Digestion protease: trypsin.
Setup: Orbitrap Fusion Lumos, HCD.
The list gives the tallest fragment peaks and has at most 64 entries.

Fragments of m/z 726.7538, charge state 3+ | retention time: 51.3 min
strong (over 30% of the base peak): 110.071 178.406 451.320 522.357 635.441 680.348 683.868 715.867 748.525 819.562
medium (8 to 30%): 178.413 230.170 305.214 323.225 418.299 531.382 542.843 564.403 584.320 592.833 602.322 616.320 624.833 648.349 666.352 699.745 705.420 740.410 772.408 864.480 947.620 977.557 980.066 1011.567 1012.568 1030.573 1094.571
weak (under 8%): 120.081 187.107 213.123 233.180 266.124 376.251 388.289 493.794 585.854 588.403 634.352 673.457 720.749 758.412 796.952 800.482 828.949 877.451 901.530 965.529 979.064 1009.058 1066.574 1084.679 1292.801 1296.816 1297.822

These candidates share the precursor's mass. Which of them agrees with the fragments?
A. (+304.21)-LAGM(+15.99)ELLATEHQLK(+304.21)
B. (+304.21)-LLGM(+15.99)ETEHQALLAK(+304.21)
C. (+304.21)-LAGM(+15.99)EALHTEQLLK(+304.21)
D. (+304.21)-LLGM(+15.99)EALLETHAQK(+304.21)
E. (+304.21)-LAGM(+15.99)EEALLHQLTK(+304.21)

B

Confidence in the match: 99%
Fragment ions:
| m/z | ion |
|---|---|
| 451.320 | y1+ |
| 522.357 | y2+ |
| 635.441 | y3+ |
| 748.525 | y4+ |
| 819.562 | y5+ |
| 947.620 | y6+ |
| 1084.679 | y7+ |
| 542.843 | y7++ |
| 418.299 | b1+ |
| 531.382 | b2+ |
| 588.403 | b3+ |
| 864.480 | b5+ |
| 965.529 | b6+ |
| 1094.571 | b7+ |
| 616.320 | b8++ |
| 680.348 | b9++ |
| 715.867 | b10++ |
| 772.408 | b11++ |
| 828.949 | b12++ |
| 800.482 | b5-CH4SO+ |
| 901.530 | b6-CH4SO+ |
| 1030.573 | b7-CH4SO+ |
| 1066.574 | a7+ |
| 705.420 | precursor-CH4SO+++ |
| 720.749 | precursor-H2O+++ |
| 266.124 | int HQ |
| 110.071 | immonium H |
| 305.214 | whole tag |